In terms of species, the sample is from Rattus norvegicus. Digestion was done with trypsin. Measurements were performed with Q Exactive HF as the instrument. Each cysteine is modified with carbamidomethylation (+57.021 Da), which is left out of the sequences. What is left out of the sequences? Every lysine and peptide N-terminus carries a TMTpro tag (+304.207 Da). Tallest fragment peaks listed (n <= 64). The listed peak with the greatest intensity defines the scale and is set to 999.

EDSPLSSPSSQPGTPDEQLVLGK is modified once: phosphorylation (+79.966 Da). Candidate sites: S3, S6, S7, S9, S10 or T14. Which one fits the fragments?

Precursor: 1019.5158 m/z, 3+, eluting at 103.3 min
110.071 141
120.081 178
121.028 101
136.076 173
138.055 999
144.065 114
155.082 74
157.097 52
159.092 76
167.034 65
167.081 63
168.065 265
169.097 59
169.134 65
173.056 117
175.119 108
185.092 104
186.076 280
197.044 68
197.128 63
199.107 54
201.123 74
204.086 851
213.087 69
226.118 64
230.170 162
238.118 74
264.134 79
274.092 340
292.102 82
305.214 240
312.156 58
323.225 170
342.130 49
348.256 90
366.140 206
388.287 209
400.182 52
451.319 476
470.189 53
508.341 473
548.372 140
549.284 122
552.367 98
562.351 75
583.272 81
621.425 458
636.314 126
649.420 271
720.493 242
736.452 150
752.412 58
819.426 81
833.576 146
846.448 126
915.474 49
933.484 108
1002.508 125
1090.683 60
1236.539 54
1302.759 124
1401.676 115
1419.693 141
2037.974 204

Site = T14; peptide = EDSPLSSPSSQPGT(ph)PDEQLVLGK. y12++ at 819.426 and b11+ at 1419.693 can be explained by T14 but not by S10. For y12++ at 819.426 and b11+ at 1419.693, T14 gives a match and placement on S9 gives none. y12++ at 819.426 and b11+ at 1419.693 can be matched with the modification on T14, but not with it on S7.

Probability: 85%
Not ruled out: EDSPLSS(ph)PSSQPGTPDEQLVLGK (prob. 10%)
Peak identities, assuming the first:
| m/z | ion |
|---|---|
| 305.21 | intact tag |
| 342.13 | internal PDE |
| 400.18 | internal PSSQ |
| 451.32 | y1+ |
| 470.19 | internal PDEQ |
| 508.34 | y2+ |
| 549.28 | b2+ |
| 583.27 | internal PDEQL |
| 621.43 | y3+ |
| 636.31 | b3+ |
| 720.49 | y4+ |
| 819.43 | y12++ |
| 833.58 | y5+ |
| 846.45 | b5+ |
| 915.47 | b6-H2O+ |
| 933.48 | b6+ |
| 1002.51 | b7-H2O+ |
| 1090.68 | y7+ |
| 1302.76 | y9+ |
| 1401.68 | b11-H2O+ |
| 1419.69 | b11+ |